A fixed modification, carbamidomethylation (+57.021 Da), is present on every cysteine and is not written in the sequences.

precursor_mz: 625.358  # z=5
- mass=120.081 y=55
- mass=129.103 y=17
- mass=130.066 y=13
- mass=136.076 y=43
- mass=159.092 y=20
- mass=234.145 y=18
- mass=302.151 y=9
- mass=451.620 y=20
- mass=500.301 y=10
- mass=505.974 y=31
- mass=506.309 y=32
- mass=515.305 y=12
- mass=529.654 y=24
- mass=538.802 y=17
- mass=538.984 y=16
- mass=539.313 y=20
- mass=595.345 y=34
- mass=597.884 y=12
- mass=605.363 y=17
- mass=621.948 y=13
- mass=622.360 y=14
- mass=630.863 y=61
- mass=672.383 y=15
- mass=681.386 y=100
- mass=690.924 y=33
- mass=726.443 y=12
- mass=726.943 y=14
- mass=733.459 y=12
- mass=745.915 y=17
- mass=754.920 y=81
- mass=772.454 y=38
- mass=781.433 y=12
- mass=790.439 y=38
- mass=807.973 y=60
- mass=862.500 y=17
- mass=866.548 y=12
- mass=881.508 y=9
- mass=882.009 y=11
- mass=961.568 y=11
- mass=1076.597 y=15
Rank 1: [Acetyl]-ALRKELLKSIWYAFTALDVEKSGKVSK
Match probability: 99%
Modified residues: acetylation on the N-terminus | Matched intensity: 80% | Bonds covered: 14 of 26 | Source protein: Differentially expressed in FDCP 6 homolog (DEF6, Q9H4E7) | Organism: Homo sapiens | Order not fixed by the main ion series: A1-L7, K8-I10, S22-V25, S26-K27
Peak labels: 120.08 [immonium F], 129.10 [y1-H2O], 136.08 [immonium Y], 159.09 [immonium W], 234.15 [y2], 515.31 [b12+++], 538.80 [y10++], 538.98 [b13+++], 595.35 [y11++], 597.88 [b10++], 605.36 [y6], 621.95 [prec-NH3^5], 630.86 [y12++], 672.38 [y13-H2O++], 681.39 [y13++], 690.92 [b11++], 733.46 [y7], 745.92 [y14-H2O++], 754.92 [y14++], 772.45 [b12++], 781.43 [y15-H2O++], 790.44 [y15++], 807.97 [b13++], 862.50 [y8], 866.55 [b7], 881.51 [b14++], 882.01 [b14++ isotope], 961.57 [y9], 1076.60 [y10]

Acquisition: Material from Homo sapiens was analysed. Peptides were produced with trypsin as the protease. The technique used to fragment the peptides was HCD.